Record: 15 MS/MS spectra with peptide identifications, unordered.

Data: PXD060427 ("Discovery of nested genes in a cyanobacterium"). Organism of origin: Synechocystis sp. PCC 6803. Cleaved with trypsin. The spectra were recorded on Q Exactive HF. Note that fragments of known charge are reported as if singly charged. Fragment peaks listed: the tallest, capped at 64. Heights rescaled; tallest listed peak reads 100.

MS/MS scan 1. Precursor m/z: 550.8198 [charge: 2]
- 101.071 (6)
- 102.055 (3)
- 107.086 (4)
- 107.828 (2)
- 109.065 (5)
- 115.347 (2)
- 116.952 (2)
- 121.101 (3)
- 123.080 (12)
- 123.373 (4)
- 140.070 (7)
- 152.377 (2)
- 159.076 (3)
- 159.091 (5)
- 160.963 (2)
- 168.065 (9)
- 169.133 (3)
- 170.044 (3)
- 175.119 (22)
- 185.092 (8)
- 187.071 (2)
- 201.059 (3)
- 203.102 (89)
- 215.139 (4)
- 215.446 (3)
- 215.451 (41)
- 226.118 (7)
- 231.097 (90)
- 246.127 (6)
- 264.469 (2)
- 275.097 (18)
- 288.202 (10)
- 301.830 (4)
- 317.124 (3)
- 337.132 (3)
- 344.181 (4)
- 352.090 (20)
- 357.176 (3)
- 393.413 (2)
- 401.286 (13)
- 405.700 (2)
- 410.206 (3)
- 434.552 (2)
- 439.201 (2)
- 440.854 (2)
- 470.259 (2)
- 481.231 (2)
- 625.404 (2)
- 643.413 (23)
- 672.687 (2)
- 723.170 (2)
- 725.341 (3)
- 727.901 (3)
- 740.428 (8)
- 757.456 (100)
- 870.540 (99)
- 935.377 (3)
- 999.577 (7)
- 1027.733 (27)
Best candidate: TEINELLLR (confidence 0.99)
Bond coverage: 7 of 8; Measured neutral mass: 1099.625 Da; Order not shown by the fragments: E5-L6
Peak annotations: 757.456 = y6, 870.540 = y7, 231.097 = b2, 203.102 = a2, 643.413 = y5, 175.119 = y1, 401.286 = y3, 288.202 = y2, 740.428 = y6-NH3, 999.577 = y8, 344.181 = b3, 102.055 = immonium E, 357.176 = internal EIN, 625.404 = y5-H2O, 470.259 = internal INEL

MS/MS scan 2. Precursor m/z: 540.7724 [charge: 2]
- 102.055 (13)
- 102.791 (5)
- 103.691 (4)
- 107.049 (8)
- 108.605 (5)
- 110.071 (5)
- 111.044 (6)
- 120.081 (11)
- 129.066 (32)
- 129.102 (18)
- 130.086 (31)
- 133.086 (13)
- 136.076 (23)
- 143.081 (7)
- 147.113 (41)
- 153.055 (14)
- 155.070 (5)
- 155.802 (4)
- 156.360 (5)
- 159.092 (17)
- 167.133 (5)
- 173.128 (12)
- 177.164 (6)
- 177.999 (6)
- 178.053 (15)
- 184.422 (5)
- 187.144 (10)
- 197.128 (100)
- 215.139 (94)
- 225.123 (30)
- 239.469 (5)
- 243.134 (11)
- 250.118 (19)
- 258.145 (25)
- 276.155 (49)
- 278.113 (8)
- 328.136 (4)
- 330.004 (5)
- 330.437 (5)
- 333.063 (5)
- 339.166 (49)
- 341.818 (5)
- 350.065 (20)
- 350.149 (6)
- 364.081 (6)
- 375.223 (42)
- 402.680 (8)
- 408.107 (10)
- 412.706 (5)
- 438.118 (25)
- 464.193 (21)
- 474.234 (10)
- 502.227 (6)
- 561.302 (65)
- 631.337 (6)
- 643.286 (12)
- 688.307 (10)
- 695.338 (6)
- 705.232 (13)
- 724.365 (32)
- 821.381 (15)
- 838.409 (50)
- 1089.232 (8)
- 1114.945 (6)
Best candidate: EINYWVEK (confidence 0.99)
Bond coverage: 6 of 7; Measured neutral mass: 1079.530 Da; Order not shown by the fragments: E1-I2
Peak annotations: 215.139 = a2, 561.302 = y4, 838.409 = y6, 339.166 = b3-H2O, 276.155 = y2, 375.223 = y3, 147.113 = y1, 724.365 = y5, 130.086 = y1-NH3, 225.123 = b2-H2O, 258.145 = y2-H2O, 136.076 = immonium Y, 464.193 = internal NYW, 250.118 = internal NY-CO, 129.102 = y1-H2O, 159.092 = immonium W, 821.381 = y6-NH3, 102.055 = a1, 243.134 = b2, 688.307 = b5-H2O, 278.113 = internal NY, 502.227 = b4-H2O, 350.149 = internal YW

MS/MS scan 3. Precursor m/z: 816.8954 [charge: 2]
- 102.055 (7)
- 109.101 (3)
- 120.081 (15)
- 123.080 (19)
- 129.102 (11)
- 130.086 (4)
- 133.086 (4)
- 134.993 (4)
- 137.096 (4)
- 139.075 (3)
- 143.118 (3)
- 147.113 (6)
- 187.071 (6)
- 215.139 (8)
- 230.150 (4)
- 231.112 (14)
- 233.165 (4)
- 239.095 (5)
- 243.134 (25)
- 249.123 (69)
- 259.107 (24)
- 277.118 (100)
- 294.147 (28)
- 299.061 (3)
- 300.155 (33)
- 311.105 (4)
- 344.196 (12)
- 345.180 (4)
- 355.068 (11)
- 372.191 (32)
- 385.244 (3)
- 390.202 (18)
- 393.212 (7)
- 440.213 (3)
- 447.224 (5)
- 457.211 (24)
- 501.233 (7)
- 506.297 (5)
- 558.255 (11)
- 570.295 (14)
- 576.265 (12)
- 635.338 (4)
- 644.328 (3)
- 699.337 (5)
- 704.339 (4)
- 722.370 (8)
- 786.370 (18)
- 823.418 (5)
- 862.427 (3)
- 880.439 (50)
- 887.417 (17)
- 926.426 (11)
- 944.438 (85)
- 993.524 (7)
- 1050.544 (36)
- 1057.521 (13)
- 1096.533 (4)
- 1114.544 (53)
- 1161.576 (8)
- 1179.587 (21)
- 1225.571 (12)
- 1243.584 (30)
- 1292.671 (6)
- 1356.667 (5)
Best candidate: EFIEGLGTSELYM[+15.9949]K (confidence 0.99)
Bond coverage: 12 of 13; Measured neutral mass: 1631.776 Da; Order not shown by the fragments: E1-F2
Peak annotations: 277.118 = b2, 944.438 = y8, 249.123 = a2, 1114.544 = y10, 880.439 = y8-CH4SO, 1050.544 = y10-CH4SO, 300.155 = internal IEG, 372.191 = b3-H2O, 1243.584 = y11, 294.147 = y2, 243.134 = internal IE, 259.107 = b2-H2O, 457.211 = y3, 1179.587 = y11-CH4SO, 786.370 = y6, 390.202 = b3, 887.417 = y7, 120.081 = immonium F, 570.295 = y4, 1057.521 = y9, 1225.571 = y11-H2O, 576.265 = b5, 558.255 = b5-H2O, 129.102 = y1-H2O, 926.426 = y8-H2O, 215.139 = internal IE-CO, 722.370 = y6-CH4SO, 501.233 = b4-H2O, 102.055 = a1, 393.212 = y3-CH4SO, 993.524 = y9-CH4SO, 187.071 = internal EG, 1292.671 = y12-CH4SO, 147.113 = y1, 447.224 = internal FIEG, 823.418 = y7-CH4SO, 1356.667 = y12, 506.297 = y4-CH4SO, 699.337 = y5, 230.150 = y2-CH4SO, 311.105 = internal YM[+15.9949], 1096.533 = y10-H2O, 130.086 = y1-NH3, 635.338 = y5-CH4SO

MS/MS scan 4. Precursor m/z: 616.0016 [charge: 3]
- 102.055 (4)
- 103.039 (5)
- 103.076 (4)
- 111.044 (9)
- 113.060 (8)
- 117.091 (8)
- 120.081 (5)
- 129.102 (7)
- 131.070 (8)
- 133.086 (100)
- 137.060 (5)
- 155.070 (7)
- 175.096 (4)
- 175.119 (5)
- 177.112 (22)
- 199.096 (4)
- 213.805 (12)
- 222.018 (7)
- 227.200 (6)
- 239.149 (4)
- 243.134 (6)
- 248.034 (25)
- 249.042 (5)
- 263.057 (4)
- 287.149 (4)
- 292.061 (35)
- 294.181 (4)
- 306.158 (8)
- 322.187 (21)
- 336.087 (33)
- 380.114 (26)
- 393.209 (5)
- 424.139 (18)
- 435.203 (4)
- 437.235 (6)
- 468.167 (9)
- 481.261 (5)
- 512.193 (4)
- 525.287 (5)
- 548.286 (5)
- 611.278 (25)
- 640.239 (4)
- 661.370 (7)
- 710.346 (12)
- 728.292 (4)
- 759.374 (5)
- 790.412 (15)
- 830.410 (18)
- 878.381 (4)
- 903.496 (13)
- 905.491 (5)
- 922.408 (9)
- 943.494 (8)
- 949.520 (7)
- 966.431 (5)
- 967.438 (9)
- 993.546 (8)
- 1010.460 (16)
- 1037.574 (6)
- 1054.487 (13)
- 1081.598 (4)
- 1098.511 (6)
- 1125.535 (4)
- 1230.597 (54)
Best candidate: RATGSTGQALLELLEMR (confidence 0.99)
Bond coverage: 9 of 16; Measured neutral mass: 1844.983 Da; Order not shown by the fragments: R1-Q8
Peak annotations: 322.187 = y5-H2O++, 830.410 = b9, 790.412 = y6, 903.496 = y7, 943.494 = b10, 306.158 = y2, 661.370 = y5, 548.286 = y4, 175.119 = y1, 759.374 = b8, 435.203 = y3, 102.055 = immonium E

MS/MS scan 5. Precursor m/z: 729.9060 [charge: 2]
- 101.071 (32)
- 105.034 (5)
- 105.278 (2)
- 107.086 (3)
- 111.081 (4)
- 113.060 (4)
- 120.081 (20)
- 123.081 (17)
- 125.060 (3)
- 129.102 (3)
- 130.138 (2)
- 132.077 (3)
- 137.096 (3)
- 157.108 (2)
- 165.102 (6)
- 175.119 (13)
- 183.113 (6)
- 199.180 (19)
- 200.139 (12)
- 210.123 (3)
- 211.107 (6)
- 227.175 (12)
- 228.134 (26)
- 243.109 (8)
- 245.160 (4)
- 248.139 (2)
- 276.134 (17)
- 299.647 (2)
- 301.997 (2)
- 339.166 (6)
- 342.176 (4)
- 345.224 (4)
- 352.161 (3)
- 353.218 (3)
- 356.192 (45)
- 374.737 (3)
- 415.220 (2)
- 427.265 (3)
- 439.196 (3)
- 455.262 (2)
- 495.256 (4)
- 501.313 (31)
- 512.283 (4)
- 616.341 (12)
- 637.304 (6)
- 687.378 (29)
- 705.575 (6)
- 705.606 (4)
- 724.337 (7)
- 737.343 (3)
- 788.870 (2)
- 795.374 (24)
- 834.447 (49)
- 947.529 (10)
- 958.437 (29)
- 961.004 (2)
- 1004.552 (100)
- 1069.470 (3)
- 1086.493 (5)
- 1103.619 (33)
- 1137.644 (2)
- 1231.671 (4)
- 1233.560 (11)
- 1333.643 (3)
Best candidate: LNQVGLFADGVAVR (confidence 0.99)
Bond coverage: 10 of 13; Measured neutral mass: 1457.797 Da; Order not shown by the fragments: L1-N2, G10-V11, A12-V13
Peak annotations: 1004.552 = y10, 834.447 = y8, 356.192 = b3, 1103.619 = y11, 101.071 = immonium Q, 501.313 = y5, 687.378 = y7, 228.134 = b2, 120.081 = immonium F, 175.119 = y1, 616.341 = y6, 200.139 = a2, 947.529 = y9, 243.109 = internal NQ, 211.107 = b2-NH3, 339.166 = b3-NH3, 495.256 = b5-NH3, 1231.671 = y12, 345.224 = y3, 512.283 = b5, 342.176 = internal NQV, 210.123 = b2-H2O, 427.265 = y4-NH3, 157.108 = y1-H2O, 455.262 = b4

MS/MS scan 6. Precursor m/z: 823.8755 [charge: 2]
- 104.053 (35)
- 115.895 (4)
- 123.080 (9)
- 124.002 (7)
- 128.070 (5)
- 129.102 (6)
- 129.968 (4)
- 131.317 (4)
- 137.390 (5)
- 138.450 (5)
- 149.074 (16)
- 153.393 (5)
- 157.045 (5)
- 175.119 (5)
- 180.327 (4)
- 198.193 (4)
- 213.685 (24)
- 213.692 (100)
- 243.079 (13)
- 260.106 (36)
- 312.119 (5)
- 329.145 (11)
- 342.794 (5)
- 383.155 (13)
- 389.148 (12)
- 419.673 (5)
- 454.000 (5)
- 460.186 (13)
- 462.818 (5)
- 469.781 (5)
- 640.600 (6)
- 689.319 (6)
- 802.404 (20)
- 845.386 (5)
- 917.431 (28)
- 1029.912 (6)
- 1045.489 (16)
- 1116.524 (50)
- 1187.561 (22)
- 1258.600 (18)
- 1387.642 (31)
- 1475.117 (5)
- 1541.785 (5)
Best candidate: MQEAAAQDLGAEQER (confidence 0.99)
Bond coverage: 9 of 14; Measured neutral mass: 1645.736 Da; Order not shown by the fragments: M1-Q2, G10-E14
Peak annotations: 1116.524 = y10, 260.106 = b2, 104.053 = immonium M, 1387.642 = y13, 917.431 = y8, 1187.561 = y11, 802.404 = y7, 1258.600 = y12, 1045.489 = y9, 460.186 = b4, 243.079 = b2-NH3, 389.148 = b3, 329.145 = internal QEA, 689.319 = y6, 175.119 = y1

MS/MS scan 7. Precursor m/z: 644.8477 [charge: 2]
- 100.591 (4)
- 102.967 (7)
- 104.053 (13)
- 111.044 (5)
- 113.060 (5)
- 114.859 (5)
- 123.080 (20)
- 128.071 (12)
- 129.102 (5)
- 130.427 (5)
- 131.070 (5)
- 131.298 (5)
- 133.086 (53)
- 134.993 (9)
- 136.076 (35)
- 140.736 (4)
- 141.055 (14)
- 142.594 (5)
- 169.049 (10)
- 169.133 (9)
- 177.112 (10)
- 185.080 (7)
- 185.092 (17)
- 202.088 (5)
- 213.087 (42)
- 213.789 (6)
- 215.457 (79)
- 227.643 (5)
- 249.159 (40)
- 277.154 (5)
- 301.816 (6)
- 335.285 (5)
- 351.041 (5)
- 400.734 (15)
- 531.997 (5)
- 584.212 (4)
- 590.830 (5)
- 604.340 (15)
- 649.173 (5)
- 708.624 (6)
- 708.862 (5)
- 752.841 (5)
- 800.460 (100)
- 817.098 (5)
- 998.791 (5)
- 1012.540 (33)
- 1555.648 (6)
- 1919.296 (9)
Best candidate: LYPDPVSTQLR (confidence 0.90)
Bond coverage: 3 of 10; Measured neutral mass: 1287.681 Da; Order not shown by the fragments: L1-Y2, P3-D4, P5-V6, S7-R11
Peak annotations: 800.460 = y7, 249.159 = a2, 136.076 = immonium Y, 1012.540 = y9, 400.734 = y7++, 604.340 = y5, 277.154 = b2

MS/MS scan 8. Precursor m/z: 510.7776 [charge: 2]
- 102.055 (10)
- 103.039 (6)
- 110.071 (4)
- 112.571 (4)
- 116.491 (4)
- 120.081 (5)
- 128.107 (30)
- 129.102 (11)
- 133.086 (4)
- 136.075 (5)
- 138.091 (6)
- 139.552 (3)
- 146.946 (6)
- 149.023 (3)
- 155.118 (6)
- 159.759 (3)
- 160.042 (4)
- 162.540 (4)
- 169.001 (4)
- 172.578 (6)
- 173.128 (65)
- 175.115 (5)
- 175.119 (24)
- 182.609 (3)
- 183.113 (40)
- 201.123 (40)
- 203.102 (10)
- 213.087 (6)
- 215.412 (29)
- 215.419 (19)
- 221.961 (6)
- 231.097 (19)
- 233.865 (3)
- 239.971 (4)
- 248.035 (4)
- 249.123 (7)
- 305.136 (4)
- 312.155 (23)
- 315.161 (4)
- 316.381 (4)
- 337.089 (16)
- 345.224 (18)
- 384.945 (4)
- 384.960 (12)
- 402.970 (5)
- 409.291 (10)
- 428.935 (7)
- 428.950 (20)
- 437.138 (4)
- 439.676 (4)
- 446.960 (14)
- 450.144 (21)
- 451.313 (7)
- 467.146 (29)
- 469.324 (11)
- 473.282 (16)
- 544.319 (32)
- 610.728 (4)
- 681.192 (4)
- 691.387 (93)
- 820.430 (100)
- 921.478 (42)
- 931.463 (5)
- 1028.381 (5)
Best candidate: VTEFAQGLR (confidence 0.99)
Bond coverage: 7 of 8; Measured neutral mass: 1019.541 Da; Order not shown by the fragments: G7-L8
Peak annotations: 820.430 = y7, 691.387 = y6, 173.128 = a2, 921.478 = y8, 183.113 = b2-H2O, 201.123 = b2, 544.319 = y5, 175.119 = y1, 312.155 = b3-H2O, 231.097 = internal TE, 345.224 = y3, 473.282 = y4, 102.055 = immonium E, 203.102 = internal TE-CO, 213.087 = internal TE-H2O, 120.081 = immonium F

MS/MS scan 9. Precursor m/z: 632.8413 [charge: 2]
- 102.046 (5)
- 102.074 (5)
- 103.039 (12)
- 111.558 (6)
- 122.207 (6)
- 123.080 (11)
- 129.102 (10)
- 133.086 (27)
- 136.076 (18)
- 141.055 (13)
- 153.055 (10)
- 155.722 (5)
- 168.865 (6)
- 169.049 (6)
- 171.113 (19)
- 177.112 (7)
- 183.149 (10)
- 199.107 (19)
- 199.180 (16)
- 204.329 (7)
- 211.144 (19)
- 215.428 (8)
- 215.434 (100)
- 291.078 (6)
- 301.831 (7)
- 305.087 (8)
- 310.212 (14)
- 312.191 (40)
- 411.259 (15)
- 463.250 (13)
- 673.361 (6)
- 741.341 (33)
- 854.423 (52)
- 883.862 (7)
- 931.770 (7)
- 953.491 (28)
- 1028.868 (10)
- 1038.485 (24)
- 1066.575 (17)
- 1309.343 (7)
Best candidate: TPLVLYDGGTTK (confidence 0.90)
Bond coverage: 5 of 11; Measured neutral mass: 1263.668 Da; Order not shown by the fragments: T1-P2, Y6-D7, G8-K12
Peak annotations: 854.423 = y8, 312.191 = b3, 741.341 = y7, 953.491 = y9, 199.107 = b2, 171.113 = a2, 136.076 = immonium Y, 1066.575 = y10, 411.259 = b4, 310.212 = internal PLV, 463.250 = y5, 129.102 = y1-H2O

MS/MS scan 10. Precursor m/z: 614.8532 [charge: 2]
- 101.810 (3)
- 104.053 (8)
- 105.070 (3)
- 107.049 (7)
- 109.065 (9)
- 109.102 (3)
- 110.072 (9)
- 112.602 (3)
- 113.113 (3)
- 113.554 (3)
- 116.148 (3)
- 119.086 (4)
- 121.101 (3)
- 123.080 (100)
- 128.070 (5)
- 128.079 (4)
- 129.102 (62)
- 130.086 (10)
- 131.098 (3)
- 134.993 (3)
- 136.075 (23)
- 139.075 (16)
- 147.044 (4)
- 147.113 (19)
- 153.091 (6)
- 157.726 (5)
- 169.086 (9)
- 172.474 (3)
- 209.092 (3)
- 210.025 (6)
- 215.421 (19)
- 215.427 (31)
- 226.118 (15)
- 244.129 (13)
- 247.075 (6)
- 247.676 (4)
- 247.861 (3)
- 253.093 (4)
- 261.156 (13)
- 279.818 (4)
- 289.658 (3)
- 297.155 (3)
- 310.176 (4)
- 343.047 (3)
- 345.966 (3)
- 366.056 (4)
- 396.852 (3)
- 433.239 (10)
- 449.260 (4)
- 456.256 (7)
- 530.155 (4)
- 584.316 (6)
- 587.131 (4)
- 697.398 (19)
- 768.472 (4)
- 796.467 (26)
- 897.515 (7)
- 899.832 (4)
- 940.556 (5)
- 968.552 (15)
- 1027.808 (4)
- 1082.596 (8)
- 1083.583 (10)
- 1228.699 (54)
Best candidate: ARIDQLVTANK (confidence 0.99)
Bond coverage: 7 of 10; Measured neutral mass: 1227.692 Da; Order not shown by the fragments: A1-D4
Peak annotations: 129.102 = y1-H2O, 1228.699 = precursor, 796.467 = b7, 147.113 = y1, 697.398 = b6, 968.552 = b9, 244.129 = y2-NH3, 261.156 = y2, 130.086 = y1-NH3, 433.239 = y4, 1082.596 = b10, 456.256 = b4, 897.515 = b8, 584.316 = b5, 940.556 = a9, 449.260 = b8++, 768.472 = a7

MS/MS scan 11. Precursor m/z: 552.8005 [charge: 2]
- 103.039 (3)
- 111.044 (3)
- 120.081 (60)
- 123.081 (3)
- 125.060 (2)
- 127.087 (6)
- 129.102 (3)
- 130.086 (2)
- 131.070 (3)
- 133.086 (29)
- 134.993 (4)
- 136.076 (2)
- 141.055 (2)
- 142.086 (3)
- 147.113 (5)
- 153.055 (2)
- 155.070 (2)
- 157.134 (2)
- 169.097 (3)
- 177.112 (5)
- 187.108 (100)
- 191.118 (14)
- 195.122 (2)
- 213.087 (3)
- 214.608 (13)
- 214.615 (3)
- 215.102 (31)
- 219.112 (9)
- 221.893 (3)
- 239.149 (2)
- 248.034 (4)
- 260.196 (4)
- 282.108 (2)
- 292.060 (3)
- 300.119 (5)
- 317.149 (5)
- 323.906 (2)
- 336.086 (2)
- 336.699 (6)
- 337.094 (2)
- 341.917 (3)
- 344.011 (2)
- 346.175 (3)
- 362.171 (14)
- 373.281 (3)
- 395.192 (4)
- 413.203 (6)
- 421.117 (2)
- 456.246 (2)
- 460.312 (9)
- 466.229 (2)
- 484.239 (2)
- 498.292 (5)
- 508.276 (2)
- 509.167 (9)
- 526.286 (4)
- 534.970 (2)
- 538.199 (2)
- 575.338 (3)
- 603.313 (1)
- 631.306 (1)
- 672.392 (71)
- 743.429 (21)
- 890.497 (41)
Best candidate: DVFAPDSLLK (confidence 0.99)
Bond coverage: 8 of 9; Measured neutral mass: 1103.586 Da; Order not shown by the fragments: D1-V2
Peak annotations: 187.108 = a2, 672.392 = y6, 120.081 = immonium F, 890.497 = y8, 215.102 = b2, 743.429 = y7, 191.118 = internal FA-CO, 362.171 = b3, 460.312 = y4, 219.112 = internal FA, 336.699 = y6++, 413.203 = internal PDSL, 300.119 = internal PDS, 147.113 = y1, 526.286 = internal PDSLL, 260.196 = y2, 213.087 = internal PD, 129.102 = y1-H2O, 373.281 = y3, 575.338 = y5, 169.097 = internal AP, 282.108 = internal PDS-H2O, 130.086 = y1-NH3

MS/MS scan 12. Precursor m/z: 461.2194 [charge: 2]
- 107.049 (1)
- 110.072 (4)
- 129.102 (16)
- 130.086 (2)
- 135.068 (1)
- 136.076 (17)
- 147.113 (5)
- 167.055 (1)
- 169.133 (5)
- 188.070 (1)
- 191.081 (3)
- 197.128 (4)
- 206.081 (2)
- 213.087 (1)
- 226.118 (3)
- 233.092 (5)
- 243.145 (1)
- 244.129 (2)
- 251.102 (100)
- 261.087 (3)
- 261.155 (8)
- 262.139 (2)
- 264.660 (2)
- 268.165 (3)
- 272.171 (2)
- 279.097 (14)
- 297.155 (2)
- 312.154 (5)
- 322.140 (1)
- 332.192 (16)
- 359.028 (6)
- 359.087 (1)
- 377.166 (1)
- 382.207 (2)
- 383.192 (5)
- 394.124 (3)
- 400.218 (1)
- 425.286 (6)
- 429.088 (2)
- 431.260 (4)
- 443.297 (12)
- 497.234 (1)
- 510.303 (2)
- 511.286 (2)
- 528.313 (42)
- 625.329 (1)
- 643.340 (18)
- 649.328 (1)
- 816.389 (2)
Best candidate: DYDPVANK (confidence 0.99)
Bond coverage: 6 of 7; Measured neutral mass: 920.424 Da; Order not shown by the fragments: D1-Y2
Peak annotations: 251.102 = a2, 528.313 = y5, 643.340 = y6, 136.076 = immonium Y, 129.102 = y1-H2O, 332.192 = y3, 279.097 = b2, 261.155 = y2, 147.113 = y1, 383.192 = internal DPVA, 312.154 = internal DPV, 169.133 = internal PV-CO, 197.128 = internal PV, 431.260 = y4, 268.165 = internal PVA, 261.087 = b2-H2O, 394.124 = b3, 382.207 = internal PVAN, 130.086 = y1-NH3, 511.286 = y5-NH3, 264.660 = y5++, 244.129 = y2-NH3, 213.087 = internal DP, 243.145 = y2-H2O, 625.329 = y6-H2O

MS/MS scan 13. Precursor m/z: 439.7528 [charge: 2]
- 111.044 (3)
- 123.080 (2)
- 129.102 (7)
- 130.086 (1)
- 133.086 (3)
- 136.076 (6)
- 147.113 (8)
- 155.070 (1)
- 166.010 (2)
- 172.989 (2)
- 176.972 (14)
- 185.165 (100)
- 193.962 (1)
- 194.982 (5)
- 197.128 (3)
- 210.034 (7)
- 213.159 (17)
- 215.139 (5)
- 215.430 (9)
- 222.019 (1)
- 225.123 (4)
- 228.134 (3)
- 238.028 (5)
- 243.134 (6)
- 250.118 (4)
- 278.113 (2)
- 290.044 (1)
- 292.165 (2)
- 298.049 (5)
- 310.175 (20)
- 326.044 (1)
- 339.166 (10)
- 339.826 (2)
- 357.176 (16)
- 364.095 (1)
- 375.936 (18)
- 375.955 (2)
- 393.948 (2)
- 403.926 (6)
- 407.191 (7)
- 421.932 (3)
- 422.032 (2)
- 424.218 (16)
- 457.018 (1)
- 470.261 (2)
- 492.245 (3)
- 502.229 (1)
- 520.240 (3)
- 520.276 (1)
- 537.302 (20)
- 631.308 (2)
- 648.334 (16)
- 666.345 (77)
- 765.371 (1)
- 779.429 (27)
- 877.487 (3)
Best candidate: VIELNYK (confidence 0.99)
Bond coverage: 6 of 6; Measured neutral mass: 877.491 Da; Order not shown by the fragments: none
Peak annotations: 185.165 = a2, 666.345 = y5, 779.429 = y6, 310.175 = y2, 537.302 = y4, 213.159 = b2, 424.218 = y3, 357.176 = internal ELN, 648.334 = y5-H2O, 339.166 = internal ELN-H2O, 147.113 = y1, 407.191 = y3-NH3, 129.102 = y1-H2O, 243.134 = internal IE, 136.076 = immonium Y, 215.139 = internal IE-CO, 250.118 = internal NY-CO, 225.123 = internal IE-H2O, 228.134 = internal LN, 520.240 = internal ELNY, 278.113 = internal NY, 470.261 = internal IELN, 292.165 = y2-H2O, 130.086 = y1-NH3, 520.276 = y4-NH3

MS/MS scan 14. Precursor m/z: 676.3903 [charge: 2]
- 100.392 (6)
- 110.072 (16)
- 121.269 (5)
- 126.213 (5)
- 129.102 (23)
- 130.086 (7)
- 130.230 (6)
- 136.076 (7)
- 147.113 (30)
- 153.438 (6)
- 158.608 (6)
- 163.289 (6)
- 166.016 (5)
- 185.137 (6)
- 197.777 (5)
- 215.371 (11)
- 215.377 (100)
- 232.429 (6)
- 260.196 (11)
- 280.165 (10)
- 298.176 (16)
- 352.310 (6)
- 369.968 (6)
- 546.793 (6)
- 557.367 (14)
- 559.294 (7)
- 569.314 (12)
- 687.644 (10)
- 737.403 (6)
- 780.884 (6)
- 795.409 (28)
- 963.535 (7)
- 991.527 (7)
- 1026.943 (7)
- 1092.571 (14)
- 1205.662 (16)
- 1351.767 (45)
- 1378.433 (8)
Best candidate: RIGQNPEPVTIK (confidence 0.90)
Bond coverage: 5 of 11; Measured neutral mass: 1350.766 Da; Order not shown by the fragments: R1-N5, P6-E7, P8-V9
Peak annotations: 1351.767 = precursor, 147.113 = y1, 795.409 = b7, 129.102 = y1-H2O, 1205.662 = b11, 298.176 = internal PVT, 1092.571 = b10, 557.367 = y5, 569.314 = b5, 260.196 = y2, 280.165 = internal PVT-H2O, 963.535 = a9, 991.527 = b9, 130.086 = y1-NH3, 546.793 = b10++

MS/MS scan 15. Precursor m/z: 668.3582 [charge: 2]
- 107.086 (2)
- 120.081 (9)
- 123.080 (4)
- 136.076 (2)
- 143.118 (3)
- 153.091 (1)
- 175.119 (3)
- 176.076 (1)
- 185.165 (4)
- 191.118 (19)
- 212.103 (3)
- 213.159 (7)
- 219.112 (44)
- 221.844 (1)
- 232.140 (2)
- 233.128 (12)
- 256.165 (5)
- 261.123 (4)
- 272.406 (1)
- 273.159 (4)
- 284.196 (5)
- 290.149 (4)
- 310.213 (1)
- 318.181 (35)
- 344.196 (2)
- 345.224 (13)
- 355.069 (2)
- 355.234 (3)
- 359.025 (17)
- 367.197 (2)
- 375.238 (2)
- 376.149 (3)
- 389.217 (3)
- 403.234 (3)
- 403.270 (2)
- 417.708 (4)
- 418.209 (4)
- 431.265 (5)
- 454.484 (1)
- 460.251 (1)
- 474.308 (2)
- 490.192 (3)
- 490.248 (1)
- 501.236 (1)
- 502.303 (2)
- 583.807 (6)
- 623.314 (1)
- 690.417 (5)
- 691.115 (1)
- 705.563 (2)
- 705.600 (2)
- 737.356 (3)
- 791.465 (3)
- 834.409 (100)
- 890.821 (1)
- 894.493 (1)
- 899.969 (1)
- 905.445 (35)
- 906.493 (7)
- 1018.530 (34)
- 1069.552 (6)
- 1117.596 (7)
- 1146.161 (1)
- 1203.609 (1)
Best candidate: AFVLAPNYDIGR (confidence 0.99)
Bond coverage: 10 of 11; Measured neutral mass: 1334.702 Da; Order not shown by the fragments: A1-F2
Peak annotations: 834.409 = y7, 219.112 = b2, 905.445 = y8, 318.181 = b3, 1018.530 = y9, 191.118 = a2, 345.224 = y3, 120.081 = immonium F, 213.159 = internal VL, 1117.596 = y10, 431.265 = b4, 284.196 = internal VLA, 185.165 = internal VL-CO, 417.708 = y7++, 737.356 = y6, 490.192 = internal PNYD, 212.103 = internal PN, 175.119 = y1, 474.308 = a5, 403.270 = a4, 136.076 = immonium Y, 502.303 = b5, 232.140 = y2, 623.314 = y5, 460.251 = y4